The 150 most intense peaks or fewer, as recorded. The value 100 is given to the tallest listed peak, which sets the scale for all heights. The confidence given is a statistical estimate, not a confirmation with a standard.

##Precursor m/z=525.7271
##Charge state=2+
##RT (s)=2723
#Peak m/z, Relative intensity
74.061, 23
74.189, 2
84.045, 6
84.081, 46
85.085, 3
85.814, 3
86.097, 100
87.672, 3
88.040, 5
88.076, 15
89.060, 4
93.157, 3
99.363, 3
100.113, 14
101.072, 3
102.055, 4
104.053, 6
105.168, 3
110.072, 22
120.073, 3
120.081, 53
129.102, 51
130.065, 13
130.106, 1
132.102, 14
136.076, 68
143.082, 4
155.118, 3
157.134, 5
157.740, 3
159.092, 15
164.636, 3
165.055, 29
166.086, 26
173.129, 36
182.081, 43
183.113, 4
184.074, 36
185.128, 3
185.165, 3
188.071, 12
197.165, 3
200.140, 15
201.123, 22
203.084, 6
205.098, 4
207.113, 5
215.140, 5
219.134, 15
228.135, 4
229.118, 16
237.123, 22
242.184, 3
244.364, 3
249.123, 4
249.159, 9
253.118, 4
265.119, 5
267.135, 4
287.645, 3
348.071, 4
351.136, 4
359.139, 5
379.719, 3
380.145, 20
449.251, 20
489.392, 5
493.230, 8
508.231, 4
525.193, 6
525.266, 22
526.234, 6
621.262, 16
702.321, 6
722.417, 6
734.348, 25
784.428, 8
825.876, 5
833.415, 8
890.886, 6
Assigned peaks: 182.08 y1, 253.12 y2, 265.12 b2, 380.15 b3, 493.23 b4, 74.06 a1, 237.12 a2, 86.10 Imm-L/I, 88.04 Imm-D, 104.05 Imm-M, 136.08 Imm-Y
Likeliest peptide: TYDLMSSAY, very high, 99%
PTMs: none; Formula: C46H67N9O17S; Precursor error: +2.0 ppm; Matched intensity: 29%; Source protein: Perilipin-2 (PLIN2, Q99541); Organism: Homo sapiens; Order taken from the database: T1-Y2, M5-S7

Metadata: Taxon: Homo sapiens. Recorded for this sample: material: ovarian tumor tissue; clinical group: high-grade serous ovarian carcinoma; extract: MHC class I immunoprecipitated peptides (W6/32). Take into account that no protease digestion was applied to these peptides. Data acquired on Q Exactive HF.